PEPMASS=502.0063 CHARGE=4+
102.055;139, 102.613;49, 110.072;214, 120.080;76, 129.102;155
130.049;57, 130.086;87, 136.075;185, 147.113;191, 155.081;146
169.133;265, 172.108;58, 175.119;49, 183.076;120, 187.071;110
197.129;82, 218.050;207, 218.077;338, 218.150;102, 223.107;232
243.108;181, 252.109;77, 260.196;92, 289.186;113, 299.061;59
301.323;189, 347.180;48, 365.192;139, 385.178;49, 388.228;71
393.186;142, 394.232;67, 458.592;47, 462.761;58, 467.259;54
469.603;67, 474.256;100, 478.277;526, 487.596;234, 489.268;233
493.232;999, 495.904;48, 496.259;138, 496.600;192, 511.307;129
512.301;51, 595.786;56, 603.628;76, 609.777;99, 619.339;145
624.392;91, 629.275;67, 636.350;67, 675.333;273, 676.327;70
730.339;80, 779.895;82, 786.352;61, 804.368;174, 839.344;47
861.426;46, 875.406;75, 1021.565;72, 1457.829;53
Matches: {"PVSYEEAHAPHYIAHRK": 0.99}
PTMs: none
Elemental formula: C91H133N27O25
Monoisotopic mass: 2003.9966 Da
Precursor error: -0.2 ppm
Explained intensity: 24%
Cleavages seen: 9 of 16
Taxon: Mus musculus
Measured neutral mass: 2003.996 Da
Stretches of unproven order: P1-V2, E5-A9, A14-R16
Fragment ions: a2 = 169.13 | imm H = 110.07 | y1 = 147.11 | imm Y = 136.08 | y1-H2O = 129.10 | imm E = 102.06 | y4 = 511.31 | b11^2 = 609.78 | y5 = 624.39 | y1-NH3 = 130.09 | y13^2 = 779.90 | b2 = 197.13 | y15^3 = 603.63 | y8 = 1021.57 | y6^2 = 394.23 | y7^2 = 462.76 | y14^2 = 861.43

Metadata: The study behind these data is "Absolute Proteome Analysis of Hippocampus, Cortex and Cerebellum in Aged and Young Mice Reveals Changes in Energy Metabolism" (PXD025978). Organism: Mus musculus. Proteolysis was carried out with trypsin. Fragmentation was carried out by HCD, with Q Exactive HF as the instrument.